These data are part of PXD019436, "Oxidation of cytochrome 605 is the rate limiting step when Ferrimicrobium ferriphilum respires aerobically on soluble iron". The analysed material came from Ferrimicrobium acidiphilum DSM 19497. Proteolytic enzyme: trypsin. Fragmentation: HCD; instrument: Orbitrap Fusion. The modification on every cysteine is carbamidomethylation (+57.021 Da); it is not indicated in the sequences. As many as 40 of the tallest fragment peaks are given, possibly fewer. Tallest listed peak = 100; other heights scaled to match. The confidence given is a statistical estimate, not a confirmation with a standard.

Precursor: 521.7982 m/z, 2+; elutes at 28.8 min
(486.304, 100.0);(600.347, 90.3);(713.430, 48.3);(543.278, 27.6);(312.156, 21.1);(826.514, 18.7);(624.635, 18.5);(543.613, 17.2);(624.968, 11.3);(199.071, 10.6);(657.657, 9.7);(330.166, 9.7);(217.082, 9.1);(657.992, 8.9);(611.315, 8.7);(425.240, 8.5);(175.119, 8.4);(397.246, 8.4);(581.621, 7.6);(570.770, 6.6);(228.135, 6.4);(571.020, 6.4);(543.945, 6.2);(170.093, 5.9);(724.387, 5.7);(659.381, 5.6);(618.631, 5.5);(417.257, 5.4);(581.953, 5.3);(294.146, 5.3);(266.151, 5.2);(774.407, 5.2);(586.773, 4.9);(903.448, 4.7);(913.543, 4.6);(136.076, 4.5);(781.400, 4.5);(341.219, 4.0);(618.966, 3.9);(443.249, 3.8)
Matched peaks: 175.119 [y1 +R] | 486.304 [y4 +PTI] | 600.347 [y5 +N] | 713.430 [y6 +L] | 826.514 [y7 +L] | 913.543 [y8 +S] | 217.082 [b2 +ES] | 330.166 [b3 +L] | 443.249 [b4 +L] | 199.071 [b2-H2O] | 312.156 [b3-H2O] | 425.240 [b4-H2O] | 228.135 [internal LN] | 341.219 [internal LLN]
ID: ESLLNPTIR
Match probability: 99%
Modified residues: none | Error: -0.0 ppm | Matched intensity: 62% | Bond coverage: 6 of 8 | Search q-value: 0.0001 | Protein: HTH tetR-type domain-containing protein (FEAC_06710, A0A0D8FYN1) | Neutral mass: 1041.582 Da | Order not fixed by the main ion series: P6-I8